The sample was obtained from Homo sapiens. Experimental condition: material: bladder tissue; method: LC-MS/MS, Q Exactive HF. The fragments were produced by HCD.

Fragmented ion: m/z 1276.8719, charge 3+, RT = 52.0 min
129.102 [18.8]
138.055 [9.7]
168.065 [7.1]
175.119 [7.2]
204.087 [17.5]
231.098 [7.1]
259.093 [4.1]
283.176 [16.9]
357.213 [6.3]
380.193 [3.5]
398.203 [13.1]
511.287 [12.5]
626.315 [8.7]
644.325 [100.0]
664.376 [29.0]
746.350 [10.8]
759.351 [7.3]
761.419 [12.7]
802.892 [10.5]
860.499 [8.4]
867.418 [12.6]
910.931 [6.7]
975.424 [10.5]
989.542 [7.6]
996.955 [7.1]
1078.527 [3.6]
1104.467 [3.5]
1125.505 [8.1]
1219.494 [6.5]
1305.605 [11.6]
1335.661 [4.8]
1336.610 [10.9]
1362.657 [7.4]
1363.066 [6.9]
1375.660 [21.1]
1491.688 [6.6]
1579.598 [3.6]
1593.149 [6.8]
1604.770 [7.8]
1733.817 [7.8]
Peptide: LKDLGHPVEEEDELESGDQEDEDDESEDPGKDLD picked at isotope +1 - high
PTMs: none | Matched intensity: 69% | Source protein: General vesicular transport factor p115 (USO1, O60763) | Location: 927-960 | Organism: Homo sapiens | Precursor neutral mass: 3827.594 Da (M+1 peak) | Order not shown by the fragments: L1-D3, L4-H6, P7-V8, E10-D12, G17-D18, Q19-E20, D21-D23, S26-E27, P29-D34
Fragment ions: 231.098 is int EE-CO, 259.093 is int EE, 283.176 is int PGK, 357.213 is b3, 398.203 is int DPGK, 511.287 is int PGKDL, 626.315 is y6-H2O, 644.325 is y6, 664.376 is b6, 746.350 is b13(2+), 759.351 is y7, 802.892 is b14(2+), 860.499 is b8, 867.418 is b15(2+), 910.931 is b16(2+), 975.424 is y9, 989.542 is b9, 996.955 is b18(2+), 1104.467 is y10, 1125.505 is b20(2+), 1219.494 is y11, 1362.657 is b12, 1491.688 is b13, 1604.770 is b14, 1733.817 is b15